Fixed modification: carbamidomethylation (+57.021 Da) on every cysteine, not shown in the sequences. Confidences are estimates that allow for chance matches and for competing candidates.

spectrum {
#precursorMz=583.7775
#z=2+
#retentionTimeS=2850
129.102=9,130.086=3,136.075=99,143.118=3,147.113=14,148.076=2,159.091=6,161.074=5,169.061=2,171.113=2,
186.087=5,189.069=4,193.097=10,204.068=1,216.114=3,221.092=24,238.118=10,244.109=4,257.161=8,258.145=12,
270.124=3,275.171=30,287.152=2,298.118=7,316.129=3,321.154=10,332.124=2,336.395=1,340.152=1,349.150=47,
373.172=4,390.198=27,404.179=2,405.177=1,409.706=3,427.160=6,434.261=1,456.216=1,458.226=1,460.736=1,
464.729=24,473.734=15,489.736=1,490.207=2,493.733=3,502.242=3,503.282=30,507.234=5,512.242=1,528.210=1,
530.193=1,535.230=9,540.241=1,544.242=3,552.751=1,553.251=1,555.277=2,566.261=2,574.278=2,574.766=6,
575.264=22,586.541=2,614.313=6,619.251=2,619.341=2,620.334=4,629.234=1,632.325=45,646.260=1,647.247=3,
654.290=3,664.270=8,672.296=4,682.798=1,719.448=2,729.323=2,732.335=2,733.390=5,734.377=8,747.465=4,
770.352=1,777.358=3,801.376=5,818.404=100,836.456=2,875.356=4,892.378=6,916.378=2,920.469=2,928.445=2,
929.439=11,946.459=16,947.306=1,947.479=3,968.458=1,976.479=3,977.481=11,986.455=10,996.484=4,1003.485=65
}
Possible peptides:
1) YGQWELDQK (firm, 99%)
Precursor mass error: +0.1 ppm
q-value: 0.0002
Protein match: Pre-mRNA-splicing factor cwf4 (cwf4, P87312)
Protein positions: 76-84
Measured neutral mass: 1165.540 Da
Order taken from the database: none
Ions assigned: 129.102: y1-H2O | 130.086: y1-NH3 | 136.075: immonium Y | 147.113: y1 | 159.091: immonium W | 186.087: internal GQ | 193.097: a2 | 221.092: b2 | 257.161: y2-H2O | 258.145: y2-NH3 | 275.171: y2 | 298.118: internal WE-H2O | 316.129: internal WE | 321.154: a3 | 332.124: b3-NH3 | 349.150: b3 | 373.172: y3-NH3 | 390.198: y3 | 409.706: y6++ | 464.729: y7-H2O++ | 473.734: y7++ | 493.733: y8-NH3++ | 502.242: y8++ | 503.282: y4 | 507.234: a4 | 535.230: b4 | 544.242: internal WELD | 574.766: p-H2O++ | 575.264: p-NH3++ | 614.313: y5-H2O | 632.325: y5 | 646.260: b5-H2O | 647.247: b5-NH3 | 664.270: b5 | 777.358: b6 | 801.376: y6-NH3 | 818.404: y6 | 875.356: b7-NH3 | 892.378: b7 | 928.445: y7-H2O | 929.439: y7-NH3 | 946.459: y7 | 986.455: y8-NH3 | 1003.485: y8

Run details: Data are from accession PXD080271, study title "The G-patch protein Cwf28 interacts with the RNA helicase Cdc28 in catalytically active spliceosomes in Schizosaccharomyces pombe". Sample origin: Schizosaccharomyces pombe. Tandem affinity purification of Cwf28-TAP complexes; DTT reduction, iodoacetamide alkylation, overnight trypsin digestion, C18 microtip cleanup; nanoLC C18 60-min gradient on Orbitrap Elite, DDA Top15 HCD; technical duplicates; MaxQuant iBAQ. The sample: strain: h- cwf28-TAP::KanMX4; genotype: Cwf28 C-terminally TAP-tagged; material: tandem affinity purification eluate from cells; treatment: bait: Cwf28-TAP; medium: YE + 5S, 32 °C; extract: tandem affinity purification, tryptic digest. The enzyme used for digestion was trypsin. MS instrument: LTQ Orbitrap Elite | fragmentation: HCD.